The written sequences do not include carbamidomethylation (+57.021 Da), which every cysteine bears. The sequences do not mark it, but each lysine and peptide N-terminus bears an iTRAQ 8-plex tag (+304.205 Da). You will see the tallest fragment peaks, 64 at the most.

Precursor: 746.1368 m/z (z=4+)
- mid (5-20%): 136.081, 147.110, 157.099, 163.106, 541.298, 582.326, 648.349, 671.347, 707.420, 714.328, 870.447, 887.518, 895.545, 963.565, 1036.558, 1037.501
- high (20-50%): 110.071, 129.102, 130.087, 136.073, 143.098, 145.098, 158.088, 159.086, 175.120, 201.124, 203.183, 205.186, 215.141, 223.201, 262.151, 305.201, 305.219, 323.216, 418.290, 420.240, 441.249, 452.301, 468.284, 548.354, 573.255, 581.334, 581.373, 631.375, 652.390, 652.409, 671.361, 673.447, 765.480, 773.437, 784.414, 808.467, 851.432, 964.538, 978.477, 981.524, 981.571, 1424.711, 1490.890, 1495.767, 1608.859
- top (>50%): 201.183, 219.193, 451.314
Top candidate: YLALESMCTLASSEFSHEAVK
Match probability: 0.90
Modifications: only the fixed ones | Molecular formula: C117[13C]14H209N31[15N]2O41S2 | Theoretical neutral mass: 2980.5136 Da | Precursor mass error: +1.5 ppm | Intensity explained: 23% | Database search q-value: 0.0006 | Order taken from the database: L2-A3, E5-S6, M7-T9, S12-S16, H17-V20
Peak annotations: 451.31 y1 +K; 887.52 y5; 1424.71 y10; 1495.77 y11 +A; 1608.86 y12 +L; 468.28 b1 +Y; 652.39 b3 +LA; 765.48 b4 +L; 981.57 b6 +ES; 963.57 b6-H2O; 110.07 imm H

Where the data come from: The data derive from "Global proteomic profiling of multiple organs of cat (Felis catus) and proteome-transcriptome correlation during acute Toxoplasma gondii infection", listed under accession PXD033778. Biological source: Felis catus. Sample conditions: time: 7 days post-infection. The protein sample was treated with trypsin for digestion. The instrument was TripleTOF 5600.